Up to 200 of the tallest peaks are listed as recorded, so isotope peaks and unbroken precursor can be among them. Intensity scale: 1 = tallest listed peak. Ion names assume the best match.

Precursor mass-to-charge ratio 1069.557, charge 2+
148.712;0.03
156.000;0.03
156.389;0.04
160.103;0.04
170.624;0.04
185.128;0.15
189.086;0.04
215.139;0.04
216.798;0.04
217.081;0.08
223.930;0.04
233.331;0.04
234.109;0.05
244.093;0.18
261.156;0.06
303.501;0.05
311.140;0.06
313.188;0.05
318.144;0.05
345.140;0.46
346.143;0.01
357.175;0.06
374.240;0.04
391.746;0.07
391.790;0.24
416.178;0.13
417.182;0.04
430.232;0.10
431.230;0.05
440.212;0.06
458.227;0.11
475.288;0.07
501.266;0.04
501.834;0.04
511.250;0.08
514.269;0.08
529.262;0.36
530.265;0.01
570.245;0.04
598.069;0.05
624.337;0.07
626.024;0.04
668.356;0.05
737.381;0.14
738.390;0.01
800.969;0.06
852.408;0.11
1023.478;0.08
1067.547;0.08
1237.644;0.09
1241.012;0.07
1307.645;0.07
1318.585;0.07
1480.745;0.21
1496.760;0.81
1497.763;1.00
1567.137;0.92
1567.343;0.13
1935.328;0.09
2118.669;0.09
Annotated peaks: 261.156 y2 +NK, 374.240 y3 +L, 475.288 y4 +T, 737.381 y6 +FD, 852.408 y7 +D, 1496.760 y13, 217.081 b2 +TD, 345.140 b3 +Q, 458.227 b4 +I, 529.262 b5 +A, 440.212 b4-H2O, 511.250 b5-H2O, 624.337 b6-H2O, 189.086 a2, 430.232 a4, 501.266 a5, 313.188 internal QIA, 318.144 internal PYG, 357.175 internal DQI, 431.230 internal IPYG, 346.143 b3 iso1, 530.265 b5 iso1, 738.390 y6 iso1, 1497.763 y13 iso1
Best match: TDQIAIPYGITIDFDTLNK
Match confidence: 0.99
Alternatives: none close
PTMs: none
Elemental formula: C97H152N22O32
Bonds covered: 10 of 18
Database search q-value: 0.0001
Observed mass: 2137.099 Da

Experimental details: The specimen is from Schistosoma mansoni. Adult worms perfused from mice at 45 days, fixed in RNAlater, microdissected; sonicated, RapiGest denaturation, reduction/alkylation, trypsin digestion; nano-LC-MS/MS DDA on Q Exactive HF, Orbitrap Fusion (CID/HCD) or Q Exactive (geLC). Sample conditions: material: esophageal fragment; time: adult, 45 days after mouse infection. The sample was digested using trypsin.